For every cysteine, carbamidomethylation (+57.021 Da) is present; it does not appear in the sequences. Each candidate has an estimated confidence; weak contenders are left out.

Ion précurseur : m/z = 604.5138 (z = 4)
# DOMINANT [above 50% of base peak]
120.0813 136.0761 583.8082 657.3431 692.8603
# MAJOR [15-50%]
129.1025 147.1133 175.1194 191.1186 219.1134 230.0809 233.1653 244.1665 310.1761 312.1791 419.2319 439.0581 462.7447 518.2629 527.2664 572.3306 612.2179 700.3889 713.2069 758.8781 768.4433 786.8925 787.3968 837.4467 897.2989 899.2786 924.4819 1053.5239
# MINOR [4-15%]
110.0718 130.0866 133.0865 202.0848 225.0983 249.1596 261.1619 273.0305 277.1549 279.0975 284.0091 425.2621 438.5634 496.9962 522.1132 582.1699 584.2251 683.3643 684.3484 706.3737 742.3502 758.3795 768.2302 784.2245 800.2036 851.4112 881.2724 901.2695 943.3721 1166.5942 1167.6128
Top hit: CYDVCEGM[Oxidation]AFLESHQFIHR
Confidence: 99%
Mods: oxidation on M8
Molecular formula: C104H151N29O32S3
Calculated monoisotopic mass: 2414.0242 Da
Precursor error: +0.8 ppm
Explained intensity: 63%
Backbone bonds with an ion: 11 of 18
Protein: Cytoplasmic tyrosine-protein kinase BMX (BMX, P51813)
Species: Homo sapiens
Order not fixed by the main ion series: C1-M8
Annotation: y1 175.12; y2 312.18; y3 425.26; y4 572.33; y5 700.39; y6 837.45; y6^2+ 419.23; y7 924.48; y7^2+ 462.74; y8 1053.52; y8^2+ 527.27; y9^2+ 583.81; y10^2+ 657.34; y10^3+ 438.56; y11^2+ 692.86; y5-NH3 683.36; y8-H2O^2+ 518.26; y11-NH3^2+ 684.35; int. AF-CO 191.12; int. AF 219.11; int. SH 225.10; int. FL-CO 233.17; int. FL 261.16; int. YD 279.10; immonium H 110.07; immonium F 120.08; immonium Y 136.08

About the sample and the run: The sample analysed here came from Homo sapiens. Fragmentation technique: HCD.